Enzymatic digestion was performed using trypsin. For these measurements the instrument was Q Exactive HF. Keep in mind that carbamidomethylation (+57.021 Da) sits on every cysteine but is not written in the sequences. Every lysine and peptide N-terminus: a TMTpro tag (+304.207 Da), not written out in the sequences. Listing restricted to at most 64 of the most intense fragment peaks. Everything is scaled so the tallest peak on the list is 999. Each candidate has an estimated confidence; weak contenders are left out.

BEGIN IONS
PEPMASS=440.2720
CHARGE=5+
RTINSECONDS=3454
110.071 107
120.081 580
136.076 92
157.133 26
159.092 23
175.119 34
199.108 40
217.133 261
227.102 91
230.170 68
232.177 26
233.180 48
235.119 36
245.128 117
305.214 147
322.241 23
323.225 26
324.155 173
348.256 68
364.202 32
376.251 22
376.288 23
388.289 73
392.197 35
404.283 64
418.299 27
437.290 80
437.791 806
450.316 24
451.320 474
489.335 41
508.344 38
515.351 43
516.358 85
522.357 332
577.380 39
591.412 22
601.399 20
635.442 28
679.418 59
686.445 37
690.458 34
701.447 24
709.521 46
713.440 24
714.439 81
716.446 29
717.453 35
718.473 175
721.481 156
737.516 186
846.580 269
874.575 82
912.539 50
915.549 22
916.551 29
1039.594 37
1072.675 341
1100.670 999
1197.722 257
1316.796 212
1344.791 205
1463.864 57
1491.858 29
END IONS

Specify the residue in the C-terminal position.
K, that is, lysine.

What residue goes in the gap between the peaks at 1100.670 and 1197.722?
The residue matching the gap of 97.052 is proline (P), residue mass 97.053.

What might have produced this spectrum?
KHPEPFFALAK
ID confidence: 99%

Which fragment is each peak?
1100.67	b(4)
437.79	b(2)²⁺
120.08	immonium F
451.32	y(1)
1072.68	a(4)
522.36	y(2)
846.58	a(2)
217.13	internal PF-CO
1197.72	b(5)
1316.80	a(6)
1344.79	b(6)
737.52	b(1)
324.16	internal PEP
305.21	whole tag
245.13	internal PF
110.07	immonium H
227.10	internal PE
874.58	b(2)
1463.86	a(7)
709.52	a(1)
199.11	internal PE-CO
235.12	internal HP
392.20	internal PFF
1491.86	b(7)
635.44	y(3)

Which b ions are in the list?
b1, b2, b4, b5, b6 and b7.

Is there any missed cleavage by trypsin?
Yes; the enzyme missed 1, after K1.